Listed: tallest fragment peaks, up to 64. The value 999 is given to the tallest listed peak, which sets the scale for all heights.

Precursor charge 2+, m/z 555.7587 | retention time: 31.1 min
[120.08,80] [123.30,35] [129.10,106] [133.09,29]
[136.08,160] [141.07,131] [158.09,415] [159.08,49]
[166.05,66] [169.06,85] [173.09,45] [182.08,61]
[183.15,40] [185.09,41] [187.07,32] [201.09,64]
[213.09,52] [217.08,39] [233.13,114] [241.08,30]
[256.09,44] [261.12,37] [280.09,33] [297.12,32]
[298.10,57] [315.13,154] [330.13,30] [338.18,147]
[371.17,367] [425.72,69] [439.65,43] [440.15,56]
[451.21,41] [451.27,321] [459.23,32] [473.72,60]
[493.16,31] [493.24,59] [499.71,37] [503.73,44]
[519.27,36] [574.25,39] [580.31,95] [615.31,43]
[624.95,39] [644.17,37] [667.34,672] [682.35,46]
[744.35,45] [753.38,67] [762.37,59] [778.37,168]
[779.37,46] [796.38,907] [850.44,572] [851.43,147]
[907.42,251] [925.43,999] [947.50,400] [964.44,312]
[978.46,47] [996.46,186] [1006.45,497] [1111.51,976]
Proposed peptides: {"NAEESEIRY": 0.99}
PTMs: none
Chemical formula: C46H71N13O19
Share of listed intensity explained: 50%
Cleavages seen: 8 of 8
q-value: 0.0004
Neutral mass: 1109.503 Da
Assigned peaks:
136.08 → Imm-Y
158.09 → a2
169.06 → b2-17
173.09 → AE-28 internal
182.08 → y1
201.09 → AE internal
217.08 → ES internal
297.12 → b3-18
298.10 → b3-17
315.13 → b3
330.13 → AEE internal
338.18 → y2
451.27 → y3
580.31 → y4
667.34 → y5
778.37 → y6-18
779.37 → y6-17
796.38 → y6
907.42 → y7-18
925.43 → y7
978.46 → y8-18
996.46 → y8

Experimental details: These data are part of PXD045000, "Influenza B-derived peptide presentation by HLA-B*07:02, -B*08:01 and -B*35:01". Sample species: Homo sapiens. Recorded for this sample: strain: C1R.B*35:01; material: B-lymphoblastoid cells; genotype: transfected with HLA-B*35:01; treatment: uninfected; extract: HLA class I peptides immunopurified with W6/32 antibody; fraction: pool 2. The samples were not digested with a protease. The instrument in this experiment was Q Exactive.